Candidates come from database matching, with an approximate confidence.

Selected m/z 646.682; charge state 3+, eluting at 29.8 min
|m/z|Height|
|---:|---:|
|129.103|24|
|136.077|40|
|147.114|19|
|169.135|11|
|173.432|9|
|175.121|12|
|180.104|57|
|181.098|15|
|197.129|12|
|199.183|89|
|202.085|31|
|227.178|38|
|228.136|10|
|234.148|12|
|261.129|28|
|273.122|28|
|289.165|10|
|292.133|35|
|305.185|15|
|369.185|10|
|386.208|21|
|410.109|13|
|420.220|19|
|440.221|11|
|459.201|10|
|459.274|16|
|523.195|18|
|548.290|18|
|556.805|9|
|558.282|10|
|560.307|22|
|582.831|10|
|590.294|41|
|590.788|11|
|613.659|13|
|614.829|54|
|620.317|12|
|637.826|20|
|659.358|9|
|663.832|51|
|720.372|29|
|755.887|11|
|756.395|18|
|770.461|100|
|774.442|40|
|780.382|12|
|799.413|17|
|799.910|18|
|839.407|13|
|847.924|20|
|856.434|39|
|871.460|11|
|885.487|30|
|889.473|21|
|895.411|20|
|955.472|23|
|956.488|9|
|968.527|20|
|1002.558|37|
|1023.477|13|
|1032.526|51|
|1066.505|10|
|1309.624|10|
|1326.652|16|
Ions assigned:
147.114 y1+
234.148 y2+
305.185 y3+
420.220 y4+
955.472 y9+
620.317 y12++
1326.652 y13+
663.832 y13++
720.372 y14++
755.887 y15++
799.413 y16++
856.434 y17++
227.178 b2+
129.103 y1-H2O+
1309.624 y13-NH3+
847.924 y17-NH3++
199.183 a2+
273.122 int. NSA
386.208 int. LNSA
756.395 y15++ isotope
799.910 y16++ isotope
Interpretation: ILNSAISNAVNNHGLDASK
Probability correct: 0.99
Matched intensity: 36%
Cleavages seen: 11 of 18
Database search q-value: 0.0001
Neutral mass: 1937.024 Da
Order not shown by the fragments: N8-V10, N11-L15

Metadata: Peptides were produced with trypsin as the protease. How were the spectra acquired? On Orbitrap Fusion, using HCD.